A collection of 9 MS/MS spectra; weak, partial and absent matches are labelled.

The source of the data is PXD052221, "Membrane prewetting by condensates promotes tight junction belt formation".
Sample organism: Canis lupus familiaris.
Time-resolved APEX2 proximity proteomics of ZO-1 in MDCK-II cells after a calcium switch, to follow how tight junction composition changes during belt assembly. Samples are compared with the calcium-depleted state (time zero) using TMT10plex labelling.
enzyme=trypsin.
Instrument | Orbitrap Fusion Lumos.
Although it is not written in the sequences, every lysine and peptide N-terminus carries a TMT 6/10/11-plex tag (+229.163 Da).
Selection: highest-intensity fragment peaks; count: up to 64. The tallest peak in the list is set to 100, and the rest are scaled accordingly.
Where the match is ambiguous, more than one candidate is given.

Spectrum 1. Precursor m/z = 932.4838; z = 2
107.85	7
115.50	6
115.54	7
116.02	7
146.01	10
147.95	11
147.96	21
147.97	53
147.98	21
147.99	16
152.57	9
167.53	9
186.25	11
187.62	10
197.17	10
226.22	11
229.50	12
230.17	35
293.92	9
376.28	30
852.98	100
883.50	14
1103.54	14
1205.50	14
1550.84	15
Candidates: unidentified

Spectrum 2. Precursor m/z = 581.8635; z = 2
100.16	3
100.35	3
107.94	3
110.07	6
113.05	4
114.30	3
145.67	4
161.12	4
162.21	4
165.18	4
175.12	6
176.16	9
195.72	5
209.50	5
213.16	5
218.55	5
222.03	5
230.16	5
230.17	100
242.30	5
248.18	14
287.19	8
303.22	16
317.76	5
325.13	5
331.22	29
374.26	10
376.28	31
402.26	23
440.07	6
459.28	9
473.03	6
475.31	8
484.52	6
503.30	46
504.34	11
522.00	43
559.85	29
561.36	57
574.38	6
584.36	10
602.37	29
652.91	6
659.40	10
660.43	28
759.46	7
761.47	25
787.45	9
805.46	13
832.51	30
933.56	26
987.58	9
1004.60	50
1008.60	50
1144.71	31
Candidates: no reliable match

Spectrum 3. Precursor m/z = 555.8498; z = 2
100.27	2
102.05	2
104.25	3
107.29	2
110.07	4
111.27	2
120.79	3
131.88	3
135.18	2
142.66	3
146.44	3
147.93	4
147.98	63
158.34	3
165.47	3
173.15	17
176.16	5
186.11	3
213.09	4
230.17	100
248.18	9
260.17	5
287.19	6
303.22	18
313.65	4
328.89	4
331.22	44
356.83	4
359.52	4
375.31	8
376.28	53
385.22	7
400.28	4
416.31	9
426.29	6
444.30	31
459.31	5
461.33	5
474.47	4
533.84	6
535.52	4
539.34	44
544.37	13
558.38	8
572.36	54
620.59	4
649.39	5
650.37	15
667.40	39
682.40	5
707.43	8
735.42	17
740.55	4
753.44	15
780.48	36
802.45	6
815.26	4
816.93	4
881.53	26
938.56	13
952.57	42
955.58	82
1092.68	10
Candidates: unassigned

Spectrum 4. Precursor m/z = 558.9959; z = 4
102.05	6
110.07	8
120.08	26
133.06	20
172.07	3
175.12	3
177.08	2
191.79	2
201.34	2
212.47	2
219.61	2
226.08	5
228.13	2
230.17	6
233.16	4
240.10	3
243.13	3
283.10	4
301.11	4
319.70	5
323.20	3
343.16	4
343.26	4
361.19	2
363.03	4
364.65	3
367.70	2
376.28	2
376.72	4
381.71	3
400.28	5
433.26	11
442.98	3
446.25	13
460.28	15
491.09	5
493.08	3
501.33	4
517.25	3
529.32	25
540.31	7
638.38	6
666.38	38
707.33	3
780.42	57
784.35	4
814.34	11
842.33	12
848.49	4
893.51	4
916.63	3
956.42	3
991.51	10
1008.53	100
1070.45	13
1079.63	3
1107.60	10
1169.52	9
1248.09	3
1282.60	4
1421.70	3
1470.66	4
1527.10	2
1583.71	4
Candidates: not identified

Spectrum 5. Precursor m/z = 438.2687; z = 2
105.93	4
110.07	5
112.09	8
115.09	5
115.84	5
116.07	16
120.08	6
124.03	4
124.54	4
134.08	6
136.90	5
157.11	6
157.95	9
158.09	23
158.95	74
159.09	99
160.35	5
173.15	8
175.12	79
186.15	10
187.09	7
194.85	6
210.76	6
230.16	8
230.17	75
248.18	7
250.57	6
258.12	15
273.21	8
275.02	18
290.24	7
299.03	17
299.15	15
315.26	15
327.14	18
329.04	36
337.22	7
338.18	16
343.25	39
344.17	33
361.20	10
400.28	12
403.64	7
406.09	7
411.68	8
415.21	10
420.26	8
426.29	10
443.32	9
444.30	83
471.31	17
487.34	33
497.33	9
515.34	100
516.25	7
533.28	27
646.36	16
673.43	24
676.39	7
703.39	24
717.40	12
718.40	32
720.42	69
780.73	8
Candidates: not identified

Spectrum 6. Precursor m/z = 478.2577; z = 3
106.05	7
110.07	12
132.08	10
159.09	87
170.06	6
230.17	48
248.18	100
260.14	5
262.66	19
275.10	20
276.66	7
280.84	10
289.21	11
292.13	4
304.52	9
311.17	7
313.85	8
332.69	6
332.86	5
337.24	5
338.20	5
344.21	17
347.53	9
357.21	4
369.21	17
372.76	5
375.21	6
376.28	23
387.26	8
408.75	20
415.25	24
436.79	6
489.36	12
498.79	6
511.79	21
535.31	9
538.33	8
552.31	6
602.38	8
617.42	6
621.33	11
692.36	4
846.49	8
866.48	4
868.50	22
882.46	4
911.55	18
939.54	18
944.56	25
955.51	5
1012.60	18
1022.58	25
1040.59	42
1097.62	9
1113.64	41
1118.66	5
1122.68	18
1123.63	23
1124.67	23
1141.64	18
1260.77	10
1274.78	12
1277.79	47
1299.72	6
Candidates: no peptide assigned

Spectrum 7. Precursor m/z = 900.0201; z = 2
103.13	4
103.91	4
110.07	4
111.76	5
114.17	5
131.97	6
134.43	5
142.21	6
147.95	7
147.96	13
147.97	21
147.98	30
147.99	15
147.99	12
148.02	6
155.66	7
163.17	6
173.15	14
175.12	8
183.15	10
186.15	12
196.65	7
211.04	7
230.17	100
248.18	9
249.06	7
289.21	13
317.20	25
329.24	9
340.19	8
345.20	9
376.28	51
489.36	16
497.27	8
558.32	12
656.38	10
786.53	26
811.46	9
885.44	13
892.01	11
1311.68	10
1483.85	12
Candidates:
* SPIENDQPSLLK, probability 90%
Bond coverage: 6 of 11
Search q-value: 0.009
Ion assignments:
103.13	4	?
103.91	4	?
110.07	4	?
111.76	5	?
114.17	5	?
131.97	6	?
134.43	5	?
142.21	6	?
147.95	7	?
147.96	13	?
147.97	21	?
147.98	30	?
147.99	15	?
147.99	12	?
148.02	6	?
155.66	7	?
163.17	6	?
173.15	14	?
175.12	8	?
183.15	10	?
186.15	12	?
196.65	7	?
211.04	7	?
230.17	100	intact tag
248.18	9	?
249.06	7	?
289.21	13	a1+
317.20	25	b1+
329.24	9	?
340.19	8	internal PIE
345.20	9	?
376.28	51	y1+
489.36	16	y2+
497.27	8	?
558.32	12	?
656.38	10	b4+
786.53	26	y5+
811.46	9	?
885.44	13	b6+
892.01	11	?
1311.68	10	?
1483.85	12	?

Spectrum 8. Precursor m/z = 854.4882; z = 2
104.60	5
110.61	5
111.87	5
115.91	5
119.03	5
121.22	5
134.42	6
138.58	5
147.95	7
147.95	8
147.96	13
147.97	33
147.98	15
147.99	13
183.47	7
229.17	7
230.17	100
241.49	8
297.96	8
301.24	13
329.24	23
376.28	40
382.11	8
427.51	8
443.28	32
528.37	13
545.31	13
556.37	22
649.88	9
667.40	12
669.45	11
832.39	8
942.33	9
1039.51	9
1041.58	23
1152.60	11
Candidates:
* VNIIQEDYQK, probability 90%
Bond coverage: 6 of 9
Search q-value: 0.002
Protein: DIS3-like exonuclease 1 (DIS3L, A0A8C0NDK5)
Location: 1015-1024
Ion assignments:
104.60	5	?
110.61	5	?
111.87	5	?
115.91	5	?
119.03	5	?
121.22	5	?
134.42	6	?
138.58	5	?
147.95	7	?
147.95	8	?
147.96	13	?
147.97	33	?
147.98	15	?
147.99	13	?
183.47	7	?
229.17	7	?
230.17	100	intact tag
241.49	8	?
297.96	8	?
301.24	13	a1+
329.24	23	b1+
376.28	40	y1+
382.11	8	?
427.51	8	?
443.28	32	b2+
528.37	13	a3+
545.31	13	?
556.37	22	b3+
649.88	9	?
667.40	12	y3+
669.45	11	b4+
832.39	8	?
942.33	9	?
1039.51	9	y6+
1041.58	23	b7+
1152.60	11	y7+

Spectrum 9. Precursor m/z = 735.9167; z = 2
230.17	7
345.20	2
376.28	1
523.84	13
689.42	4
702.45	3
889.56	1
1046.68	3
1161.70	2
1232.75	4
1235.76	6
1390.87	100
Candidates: not identified